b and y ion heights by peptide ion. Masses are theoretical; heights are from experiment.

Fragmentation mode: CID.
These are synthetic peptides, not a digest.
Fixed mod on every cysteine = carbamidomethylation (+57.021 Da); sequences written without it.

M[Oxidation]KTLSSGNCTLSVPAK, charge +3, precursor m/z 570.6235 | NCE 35
189.096 1 b3 2+
218.150 3 y2
251.155 1 y5 2+
276.138 7 b2
289.154 1 b5 2+
307.697 1 y6 2+
315.203 100 y3
332.670 2 b6 2+
358.221 3 y7 2+
361.181 2 b7 2+
377.185 3 b3
414.271 43 y4
418.203 12 b8 2+
438.236 24 y8 2+
490.269 14 b4
495.258 27 y9 2+
498.218 78 b9 2+
501.303 86 y5
523.769 13 y10 2+
548.742 82 b10 2+
577.301 6 b5
605.284 36 b11 2+
610.801 9 y12 2+
614.387 74 y6
648.800 35 b12 2+
664.333 10 b6
667.343 10 y13 2+
698.334 72 b13 2+
715.435 78 y7
717.867 10 y14 2+
721.355 11 b7
746.860 5 b14 2+
781.914 25 y15 2+
782.379 25 b15 2+
835.398 16 b8
875.466 18 y8
989.508 2 y9
995.428 4 b9
1046.530 1 y10
1096.476 1 b10
1133.562 1 y11
1209.560 1 b11
1220.594 1 y12
1296.592 1 b12
1333.678 1 y13

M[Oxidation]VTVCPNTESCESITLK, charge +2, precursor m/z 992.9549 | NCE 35
348.159 4 b3
361.245 7 y3
447.227 3 b4
469.237 1 y8 2+
474.329 1 y4
561.361 4 y5
584.282 1 y10 2+
607.258 9 b5
641.303 1 y11 2+
689.830 5 y12 2+
690.403 5 y6
704.311 1 b6
769.845 17 y13 2+
818.354 2 b7
819.379 4 y14 2+
850.434 4 y7
869.903 12 y15 2+
919.401 3 b8
919.437 3 y16 2+
937.466 15 y8
1048.444 3 b9
1066.509 7 y9
1135.476 1 b10
1167.556 5 y10
1281.599 3 y11
1295.506 1 b11
1378.652 100 y12
1424.549 2 b12
1511.581 1 b13
1538.682 69 y13
1624.665 5 b14
1637.751 10 y14
1725.713 1 b15
1738.799 7 y15
1837.867 1 y16
1838.797 1 b16

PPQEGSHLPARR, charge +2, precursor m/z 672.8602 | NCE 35
323.171 8 b3
331.220 2 y2
367.167 3 b7 2+
447.257 5 y8 2+
452.214 52 b4
499.310 30 y4
509.235 11 b5
511.778 4 y9 2+
575.807 34 y10 2+
585.804 38 b11 2+
596.267 11 b6
612.394 10 y5
624.334 98 y11 2+
733.326 17 b7
749.453 15 y6
836.485 4 y7
846.410 49 b8
893.506 50 y8
1014.500 10 b10
1022.549 5 y9
1170.601 100 b11

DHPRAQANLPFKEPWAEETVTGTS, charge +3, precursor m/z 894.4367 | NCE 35
253.093 1 b2
264.119 1 y3
289.146 1 b5 2+
350.146 1 b3
353.175 1 b6 2+
365.167 4 y4
445.715 2 b8 2+
464.235 2 y5
502.257 10 b9 2+
506.247 1 b4
565.283 2 y6
577.284 1 b5
624.318 3 b11 2+
688.365 6 b12 2+
694.325 2 y7
705.343 3 b6
752.886 11 b13 2+
776.380 6 b7
791.375 2 y14 2+
823.368 10 y8
839.902 9 y15 2+
896.444 1 y16 2+
929.971 6 b16 2+
953.465 1 y17 2+
988.984 2 y18 2+
994.492 15 b17 2+
1003.507 11 b9
1059.014 10 b18 2+
1080.484 3 y10
1088.531 2 y20 2+
1100.560 17 b10
1109.537 16 b19 2+
1159.072 100 b20 2+
1166.582 1 y21 2+
1177.537 5 y11
1209.595 22 b21 2+
1215.108 13 y22 2+
1238.106 9 b22 2+
1247.628 2 b11
1283.638 3 y23 2+
1288.630 3 b23 2+
1306.580 2 y12
1375.723 1 b12
1434.675 1 y13
1504.766 1 b13
1581.743 1 y14
1678.796 1 y15
1791.880 1 y16

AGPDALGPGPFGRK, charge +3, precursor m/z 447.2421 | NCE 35
129.066 2 b2
147.113 1 y1
152.111 1 y2 2+
180.621 1 y3 2+
226.119 1 b3
254.156 1 y4 2+
302.682 3 y5 2+
303.214 3 y2
331.193 1 y6 2+
341.146 5 b4
360.235 1 y3
379.719 6 y7 2+
408.230 50 y8 2+
412.183 9 b5
464.772 26 y9 2+
500.290 19 y10 2+
507.304 3 y4
525.267 11 b6
557.804 26 y11 2+
582.288 1 b7
597.307 3 b13 2+
604.357 1 y5
606.330 100 y12 2+
634.841 24 y13 2+
661.378 1 y6
679.341 1 b8
736.362 1 b9
758.431 1 y7
815.452 1 y8
833.415 1 b10

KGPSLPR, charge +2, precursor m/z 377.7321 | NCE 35
175.119 6 y1
186.124 6 b2
242.150 3 b5 2+
272.172 5 y2
283.176 1 b3
285.174 38 y5 2+
313.685 2 y6 2+
370.208 1 b4
385.256 3 y3
472.288 6 y4
483.293 3 b5
569.341 34 y5
580.345 1 b6
626.362 100 y6

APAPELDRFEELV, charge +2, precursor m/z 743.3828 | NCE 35
231.170 3 y2
240.134 4 b3
337.187 1 b4
360.213 1 y3
454.230 1 y7 2+
466.230 1 b5
489.255 1 y4
499.259 1 b9 2+
510.772 1 y8 2+
563.780 6 b10 2+
579.314 3 b6
623.819 52 y10 2+
628.301 55 b11 2+
636.324 2 y5
659.338 15 y11 2+
684.843 100 b12 2+
694.341 11 b7
707.864 14 y12 2+
792.425 6 y6
850.442 3 b8
907.452 6 y7
997.510 4 b9
1020.536 6 y8
1126.553 8 b10
1149.579 3 y9
1246.631 34 y10
1255.595 14 b11
1317.668 7 y11
1368.679 1 b12
1414.721 1 y12

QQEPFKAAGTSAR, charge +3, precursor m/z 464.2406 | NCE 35
167.098 1 y3 2+
175.119 5 y1
217.622 5 y4 2+
246.132 7 y5 2+
246.156 7 y2
257.124 5 b2
281.651 1 y6 2+
317.169 10 y7 2+
333.188 20 y3
379.695 5 b6 2+
381.217 15 y8 2+
386.167 7 b3
415.214 5 b7 2+
434.236 21 y4
450.732 10 b8 2+
454.751 42 y9 2+
479.243 1 b9 2+
483.220 2 b4
491.257 93 y5
503.277 100 y10 2+
562.294 36 y6
567.799 56 y11 2+
573.283 3 b11 2+
608.801 1 b12 2+
630.288 8 b5
631.828 6 y12 2+
633.331 28 y7
758.383 3 b6
761.426 2 y8
829.420 1 b7
900.457 1 b8
908.495 1 y9
1005.548 1 y10

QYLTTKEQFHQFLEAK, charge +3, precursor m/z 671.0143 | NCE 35
218.150 72 y2
292.129 9 b2
304.176 1 y5 2+
347.193 5 y3
368.205 2 y6 2+
405.213 9 b3
436.735 26 y7 2+
460.277 10 y4
506.261 4 b4
510.269 11 y8 2+
570.290 2 b9 2+
574.298 31 y9 2+
607.309 35 b5
607.345 35 y5
638.820 30 y10 2+
702.849 35 b11 2+
702.867 35 y11 2+
735.404 30 y6
753.391 70 y12 2+
776.383 3 b12 2+
803.915 53 y13 2+
832.925 11 b13 2+
860.457 84 y14 2+
864.446 3 b7
872.462 19 y7
897.446 100 b14 2+
932.965 31 b15 2+
941.989 6 y15 2+
992.505 3 b8
1019.531 7 y8
1139.573 2 b9
1147.589 2 y9
1276.632 2 y10
1404.691 1 b11
1404.727 1 y11
1505.775 1 y12